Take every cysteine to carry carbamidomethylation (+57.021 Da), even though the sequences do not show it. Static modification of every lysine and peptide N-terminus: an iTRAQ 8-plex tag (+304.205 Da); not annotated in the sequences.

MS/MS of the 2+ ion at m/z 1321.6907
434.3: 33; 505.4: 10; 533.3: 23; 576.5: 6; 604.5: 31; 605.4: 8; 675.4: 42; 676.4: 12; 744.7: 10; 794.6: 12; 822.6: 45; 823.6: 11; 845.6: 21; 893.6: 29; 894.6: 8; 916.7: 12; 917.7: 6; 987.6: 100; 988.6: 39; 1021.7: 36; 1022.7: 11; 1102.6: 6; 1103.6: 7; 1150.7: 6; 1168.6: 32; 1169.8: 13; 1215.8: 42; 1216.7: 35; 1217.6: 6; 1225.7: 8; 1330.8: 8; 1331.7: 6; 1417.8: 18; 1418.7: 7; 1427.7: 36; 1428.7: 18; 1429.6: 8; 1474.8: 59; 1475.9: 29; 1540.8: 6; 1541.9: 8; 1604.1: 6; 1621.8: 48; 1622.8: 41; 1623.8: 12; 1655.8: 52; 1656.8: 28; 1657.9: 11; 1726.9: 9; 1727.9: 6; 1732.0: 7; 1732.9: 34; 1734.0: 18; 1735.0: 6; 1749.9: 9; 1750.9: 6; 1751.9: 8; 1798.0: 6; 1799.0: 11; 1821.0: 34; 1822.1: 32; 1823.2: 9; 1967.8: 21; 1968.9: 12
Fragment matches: 987.6 is y9; 1474.8 is y14; 1655.8 is b13; 1621.8 is y15; 822.6 is b5; 675.4 is b4; 1215.8 is y11; 1622.8 is y15+i; 988.6 is y9+i; 1427.7 is b11; 1021.7 is b7; 1216.7 is y11+i; 1821.0 is y17; 1732.9 is y16-NH3; 434.3 is b1; 1822.1 is y17+i; 1168.6 is b8; 604.5 is b3; 1475.9 is y14+i; 893.6 is b6; 1656.8 is b13+i; 533.3 is b2; 1967.8 is y18; 845.6 is y7; 1734.0 is y16-NH3+i; 1417.8 is y13; 1428.7 is b11+i; 1169.8 is b8+i; 1968.9 is y18+i; 676.4 is b4+i; 916.7 is y8; 794.6 is a5; 1022.7 is b7+i; 823.6 is b5+i; 505.4 is a2; 1726.9 is b14; 1749.9 is y16; 605.4 is b3+i; 1330.8 is y12; 894.6 is b6+i; 1225.7 is b9; 1418.7 is y13+i; 1732.0 is y16-H2O; 1540.8 is b12; 576.5 is a3; 1727.9 is b14+i; 917.7 is y8+i; 1331.7 is y12+i; 1150.7 is b8-H2O; 1798.0 is b15; 1102.6 is y10; 1750.9 is y16+i
Best candidate: EVAAFAQFGSDLDAATQQLLSR
Confidence: secure
Formula: C109[13C]7H184N31[15N]O38; Bond coverage: 15 of 21; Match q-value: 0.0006; Precursor neutral mass: 2641.367 Da; Residues the ladder does not order: T16-R22

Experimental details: Origin (species): Rattus rattus. Sample details: material: INS-1E insulinoma cells; strain: INS-1E. Cleaved with trypsin. Recorded with CID fragmentation (instrument: LTQ Orbitrap Velos). MS2 resolution: low (0.5 m/z tolerance).